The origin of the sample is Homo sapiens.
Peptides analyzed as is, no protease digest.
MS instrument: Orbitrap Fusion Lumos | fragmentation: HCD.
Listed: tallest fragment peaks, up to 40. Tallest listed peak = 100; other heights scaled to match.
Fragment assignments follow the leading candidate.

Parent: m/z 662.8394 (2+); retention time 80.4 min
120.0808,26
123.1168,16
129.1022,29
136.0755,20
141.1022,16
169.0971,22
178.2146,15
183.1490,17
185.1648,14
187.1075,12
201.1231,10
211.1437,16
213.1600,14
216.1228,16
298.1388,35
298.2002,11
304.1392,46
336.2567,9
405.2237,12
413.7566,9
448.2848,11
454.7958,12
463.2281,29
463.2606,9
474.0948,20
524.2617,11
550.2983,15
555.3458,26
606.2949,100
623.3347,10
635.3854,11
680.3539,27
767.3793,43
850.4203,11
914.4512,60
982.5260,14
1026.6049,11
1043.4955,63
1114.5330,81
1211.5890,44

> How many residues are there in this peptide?
The peptide has 11 residues.

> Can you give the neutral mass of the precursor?
1323.664 Da; that is (m/z − 1.00728) times 2.

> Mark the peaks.
524.2617 → y3
623.3347 → y4
680.3539 → y5
767.3793 → y6
914.4512 → y7
1043.4955 → y8
1114.5330 → y9
1211.5890 → y10
606.2949 → y10^2
211.1437 → b2
183.1490 → a2
141.1022 → internal PA-28
169.0971 → internal PA
298.1388 → internal PAE
120.0808 → immonium F
136.0755 → immonium Y

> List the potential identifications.
IPAEFSGVWRY
Posterior probability: 99%
Not ruled out: none found

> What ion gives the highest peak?
What appears at m/z 606.2949 is y10^2, namely the last 10 residues (PAEFSGVWRY), charge 2+.